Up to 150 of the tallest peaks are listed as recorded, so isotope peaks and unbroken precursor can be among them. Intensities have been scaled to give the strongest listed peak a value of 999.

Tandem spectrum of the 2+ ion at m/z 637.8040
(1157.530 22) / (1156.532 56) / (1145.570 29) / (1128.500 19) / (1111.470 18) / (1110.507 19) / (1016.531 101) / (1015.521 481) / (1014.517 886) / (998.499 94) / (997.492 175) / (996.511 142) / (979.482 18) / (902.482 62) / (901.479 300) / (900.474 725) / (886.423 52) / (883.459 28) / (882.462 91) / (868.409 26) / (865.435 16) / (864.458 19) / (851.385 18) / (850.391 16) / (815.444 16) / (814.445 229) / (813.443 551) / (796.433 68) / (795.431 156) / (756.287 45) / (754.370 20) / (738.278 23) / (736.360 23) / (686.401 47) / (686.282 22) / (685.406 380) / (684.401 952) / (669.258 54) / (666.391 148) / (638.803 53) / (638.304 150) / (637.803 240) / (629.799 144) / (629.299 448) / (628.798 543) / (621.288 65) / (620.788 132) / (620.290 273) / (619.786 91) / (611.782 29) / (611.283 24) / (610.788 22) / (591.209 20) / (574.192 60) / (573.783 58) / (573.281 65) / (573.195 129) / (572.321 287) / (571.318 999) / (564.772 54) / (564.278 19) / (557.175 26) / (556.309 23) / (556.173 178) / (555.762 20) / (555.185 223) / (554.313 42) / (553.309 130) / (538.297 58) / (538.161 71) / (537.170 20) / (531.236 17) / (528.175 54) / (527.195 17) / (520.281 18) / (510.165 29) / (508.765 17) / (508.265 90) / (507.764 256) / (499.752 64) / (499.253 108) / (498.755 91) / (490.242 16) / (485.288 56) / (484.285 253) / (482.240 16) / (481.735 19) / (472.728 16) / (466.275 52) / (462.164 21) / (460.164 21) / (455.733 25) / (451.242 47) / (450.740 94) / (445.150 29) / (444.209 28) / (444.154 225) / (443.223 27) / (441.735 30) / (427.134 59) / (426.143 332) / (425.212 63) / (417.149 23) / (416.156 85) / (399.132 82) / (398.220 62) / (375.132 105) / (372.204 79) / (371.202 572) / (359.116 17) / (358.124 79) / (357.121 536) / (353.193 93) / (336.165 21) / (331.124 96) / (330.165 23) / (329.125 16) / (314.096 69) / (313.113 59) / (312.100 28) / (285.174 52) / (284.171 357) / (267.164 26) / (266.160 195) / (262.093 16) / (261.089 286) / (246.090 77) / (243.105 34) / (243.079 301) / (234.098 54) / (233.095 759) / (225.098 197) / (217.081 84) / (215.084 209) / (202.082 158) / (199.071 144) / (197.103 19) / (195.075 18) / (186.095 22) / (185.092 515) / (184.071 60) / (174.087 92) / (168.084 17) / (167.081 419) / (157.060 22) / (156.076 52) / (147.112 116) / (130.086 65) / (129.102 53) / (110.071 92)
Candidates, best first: {"EMNSELSLSHK": "99%"}
PTMs: none
Molecular formula: C52H87N15O20S
Residues whose order the peaks leave open: none
Ion assignments:
147.11: y1+
284.17: y2+
371.20: y3+
484.29: y4+
571.32: y5+
684.40: y6+
813.44: y7+
900.47: y8+
450.74: y8++
1014.52: y9+
507.76: y9++
573.28: y10++
261.09: b2+
375.13: b3+
462.16: b4+
591.21: b5+
1128.50: b10+
129.10: y1-H2O+
130.09: y1-NH3+
266.16: y2-H2O+
353.19: y3-H2O+
466.28: y4-H2O+
553.31: y5-H2O+
666.39: y6-H2O+
795.43: y7-H2O+
398.22: y7-H2O++
882.46: y8-H2O+
441.74: y8-H2O++
996.51: y9-H2O+
997.49: y9-NH3+
498.76: y9-H2O++
499.25: y9-NH3++
564.28: y10-H2O++
564.77: y10-NH3++
243.08: b2-H2O+
357.12: b3-H2O+
444.15: b4-H2O+
573.20: b5-H2O+
686.28: b6-H2O+
1111.47: b10-NH3+
233.10: a2+
628.80: parent-H2O++
637.80: parent++
174.09: internal NS-CO
184.07: internal NS-H2O
197.10: internal SH-CO
199.07: internal SE-H2O
202.08: internal NS
217.08: internal SE
225.10: internal SH
246.09: internal MN
313.11: internal NSE-H2O
330.17: internal SEL
331.12: internal NSE
425.21: internal SLSH
444.21: internal NSEL
110.07: immonium H
234.10: a2+ iso1
262.09: b2+ iso1
267.16: y2-H2O+ iso1
285.17: y2+ iso1
358.12: b3-H2O+ iso1
372.20: y3+ iso1
451.24: y8++ iso1
485.29: y4+ iso1
499.75: y9-NH3++ iso1
508.27: y9++ iso1
508.77: y9++ iso2
554.31: y5-H2O+ iso1
572.32: y5+ iso1
573.78: y10++ iso1
629.30: parent-H2O++ iso1
629.80: parent-H2O++ iso2
638.30: parent++ iso1
638.80: parent++ iso2
685.41: y6+ iso1
796.43: y7-H2O+ iso1
814.45: y7+ iso1
815.44: y7+ iso2
883.46: y8-H2O+ iso1
901.48: y8+ iso1
902.48: y8+ iso2
998.50: y9-NH3+ iso1
1015.52: y9+ iso1
1016.53: y9+ iso2

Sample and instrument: The specimen is from Homo sapiens. Protease for the digest: trypsin. Fragment ions were generated by HCD.